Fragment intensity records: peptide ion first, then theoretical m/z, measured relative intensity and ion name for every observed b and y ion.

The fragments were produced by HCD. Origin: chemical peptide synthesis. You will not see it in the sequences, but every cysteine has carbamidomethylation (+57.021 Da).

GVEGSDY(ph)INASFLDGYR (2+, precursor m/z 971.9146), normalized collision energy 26
1042.495  999 = y9
857.415  779 = y7
395.204  539 = y3
928.452  519 = y8
770.383  450 = y6
510.231  430 = y4
623.315  380 = y5
1155.579  360 = y10
893.870  220 = y15++
157.097  210 = b2
175.119  180 = y1
901.334  180 = b8
1398.609  170 = y11
1086.414  160 = b10
1513.636  150 = y12
788.250  120 = b7
829.348  90 = y14++
1657.689  90 = y14
286.140  70 = b3
1600.668  70 = y13
338.182  60 = y2
430.193  60 = b5
1015.377  60 = b9
1173.446  60 = b11
800.838  50 = y13++
343.161  30 = b4
545.220  30 = b6

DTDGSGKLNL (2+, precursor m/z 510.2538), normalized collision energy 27
803.426  999 = y8
217.082  579 = b2
688.399  559 = y7
544.345  290 = y5
631.377  220 = y6
132.102  160 = y1
774.363  160 = b8
888.406  150 = b9
246.145  90 = y2
332.109  80 = b3
389.130  60 = b4
476.162  50 = b5
487.324  50 = y4
402.217  30 = y8++
444.707  30 = b9++
661.279  30 = b7
359.229  20 = y3
452.740  20 = y9++
533.184  20 = b6
904.473  10 = y9

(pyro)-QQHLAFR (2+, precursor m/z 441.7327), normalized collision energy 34
393.224  999 = y3
506.309  899 = y4
322.187  749 = y2
377.157  659 = b3
175.119  310 = y1
643.367  260 = y5
490.241  120 = b4
561.278  80 = b5
240.098  70 = b2

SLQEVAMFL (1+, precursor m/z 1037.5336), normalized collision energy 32
458.225  999 = b4
329.182  549 = b3
628.330  519 = b6
557.293  390 = b5
201.123  240 = b2
279.170  170 = y2
410.211  160 = y3
759.371  120 = b7
906.439  30 = b8

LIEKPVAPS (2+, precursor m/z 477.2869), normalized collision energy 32
203.103  999 = y2
751.471  250 = b7
727.398  240 = y7
470.261  220 = y5
227.175  170 = b2
274.140  100 = y3
598.356  70 = y6
840.483  70 = y8
356.218  50 = b3
680.434  40 = b6
484.313  30 = b4
581.366  20 = b5

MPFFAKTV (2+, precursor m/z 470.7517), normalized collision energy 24
405.231  999 = y7++
809.456  420 = y7
712.403  330 = y6
565.334  180 = y5
356.705  110 = y6++
219.134  100 = y2
376.169  100 = b3
229.101  90 = b2
418.266  90 = y4
722.369  90 = b6
412.212  60 = b7++
118.086  40 = y1
594.274  40 = b5
823.417  40 = b7
347.229  30 = y3
523.237  30 = b4

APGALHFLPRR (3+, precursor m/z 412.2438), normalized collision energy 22
533.817  999 = y9++
582.343  311 = y10++
469.788  89 = y7++
169.097  67 = b2
413.246  67 = y6++
505.306  67 = y8++
428.273  22 = y3

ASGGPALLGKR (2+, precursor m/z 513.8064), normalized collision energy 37
473.319  999 = y4
754.493  809 = y7
586.404  799 = y5
868.536  759 = y9
377.750  699 = y7++
360.235  619 = y3
657.441  589 = y6
175.119  390 = y1
406.261  340 = y8++
478.288  270 = y10++
811.515  250 = y8
159.076  240 = b2
434.772  240 = y9++
955.568  140 = y10
273.119  90 = b4
303.214  70 = y2
370.172  70 = b5
329.224  40 = y6++
441.209  40 = b6
216.098  20 = b3
293.705  20 = y5++
554.293  20 = b7

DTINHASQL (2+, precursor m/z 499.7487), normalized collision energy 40
132.102  999 = y1
652.305  779 = b6
217.082  719 = b2
581.268  619 = b5
739.337  310 = b7
330.166  200 = b3
555.289  120 = y5
444.209  100 = b4
669.331  100 = y6
260.160  50 = y2
867.396  50 = b8
782.416  40 = y7
291.138  30 = b5++

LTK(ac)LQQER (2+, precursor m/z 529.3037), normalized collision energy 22
422.238  999 = y6++
673.363  899 = y5
472.762  809 = y7++
560.279  689 = y4
843.468  679 = y6
385.245  400 = b3
215.139  350 = b2
432.220  320 = y3
498.329  240 = b4
304.162  150 = y2
175.119  120 = y1
626.387  110 = b5
944.516  100 = y7
754.446  50 = b6
883.488  50 = b7

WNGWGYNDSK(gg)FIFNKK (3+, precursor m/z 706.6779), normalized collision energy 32
536.319  999 = y4
787.902  939 = y12++
796.472  849 = y6
649.403  539 = y5
389.251  480 = y3
909.452  470 = y14++
301.130  450 = b2
147.113  390 = y1
677.859  330 = y10++
358.151  310 = b3
1125.641  290 = y8
275.208  280 = y2
1354.711  260 = y10
759.391  240 = y11++
880.941  230 = y13++
966.474  230 = y15++
1240.668  210 = y9
563.324  160 = y8++
620.838  150 = y9++
1574.796  140 = y12
1038.609  130 = y7

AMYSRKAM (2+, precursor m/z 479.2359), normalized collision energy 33
755.387  999 = y6
592.324  340 = y5
378.197  210 = y6++
443.717  180 = y7++
737.376  140 = b6
203.085  110 = b2
886.427  100 = y7
404.710  90 = b7++
150.058  70 = y1
221.095  40 = y2
369.192  40 = b6++
505.292  30 = y4
349.190  20 = y3
808.413  20 = b7

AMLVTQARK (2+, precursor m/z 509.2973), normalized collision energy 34
603.357  999 = y5
702.426  709 = y6
203.085  639 = b2
815.510  539 = y7
316.169  340 = b3
408.259  230 = y7++
502.310  170 = y4
351.716  100 = y6++
473.779  100 = y8++
302.182  70 = y5++
374.251  70 = y3
147.113  50 = y1
415.237  30 = b4
303.214  20 = y2
946.550  20 = y8
871.482  10 = b8

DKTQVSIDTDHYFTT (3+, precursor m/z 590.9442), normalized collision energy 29
120.066  999 = y1
620.794  539 = b11++
702.326  390 = b12++
221.113  330 = y2
244.129  280 = b2
572.304  270 = b5
473.235  220 = b4
659.336  220 = b6
775.860  200 = b13++
330.172  130 = b6++
999.405  110 = y8
345.177  100 = b3
826.384  90 = b14++
1103.521  80 = b10
887.447  60 = b8
772.420  50 = b7
1240.580  50 = b11
884.378  40 = y7
1112.490  30 = y9
286.656  20 = b5++
668.304  20 = y5
1199.521  20 = y10
237.121  10 = b4++